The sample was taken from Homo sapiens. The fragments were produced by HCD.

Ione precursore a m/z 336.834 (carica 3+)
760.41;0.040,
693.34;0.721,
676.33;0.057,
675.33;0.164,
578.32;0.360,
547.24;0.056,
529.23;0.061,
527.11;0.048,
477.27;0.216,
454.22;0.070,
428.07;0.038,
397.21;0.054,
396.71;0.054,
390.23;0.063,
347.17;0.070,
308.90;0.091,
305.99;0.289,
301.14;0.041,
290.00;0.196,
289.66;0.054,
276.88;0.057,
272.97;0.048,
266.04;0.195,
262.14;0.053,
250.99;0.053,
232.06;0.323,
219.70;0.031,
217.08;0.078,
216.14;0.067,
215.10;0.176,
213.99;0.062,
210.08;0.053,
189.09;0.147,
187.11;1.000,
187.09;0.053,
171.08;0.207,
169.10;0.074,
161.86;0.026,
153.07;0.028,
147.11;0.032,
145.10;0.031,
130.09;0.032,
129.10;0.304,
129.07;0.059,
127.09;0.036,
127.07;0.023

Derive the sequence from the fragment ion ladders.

The precursor has m/z 336.834 and charge 3+, which gives a neutral mass of 1007.480 Da.

y ladder, read from the C-terminal end, beginning with water plus a proton (19.018):
y1 147.11: +128.09 = K
y2 262.14: +115.03 = D
y3 390.23: +128.09 = K
y4 477.27: +87.04 = S
y5 578.32: +101.05 = T
y6 693.34: +115.02 = D
How far from the last y ion to MH+? 315.15 = a gap (residues unknown)

From these steps alone: <315.15>DTSKDK.

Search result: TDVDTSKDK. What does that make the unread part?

TDV weighs 315.143, for the gap of 315.15.
Total: 1007.477 Da calculated, 1007.480 Da from the precursor.

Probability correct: 0.99
Assignments: y1-H2O at 129.10, y1-NH3 at 130.09, y1 at 147.11, y3-NH3++ at 187.11, a2 at 189.09, DV internal at 215.10, SK internal at 216.14, b2 at 217.08, y2 at 262.14, y5++ at 289.66, y6++ at 347.17, y3 at 390.23, y7++ at 396.71, y7++ isotope at 397.21, y8++ at 454.22, y4 at 477.27, y5 at 578.32, y6-H2O at 675.33, y6 at 693.34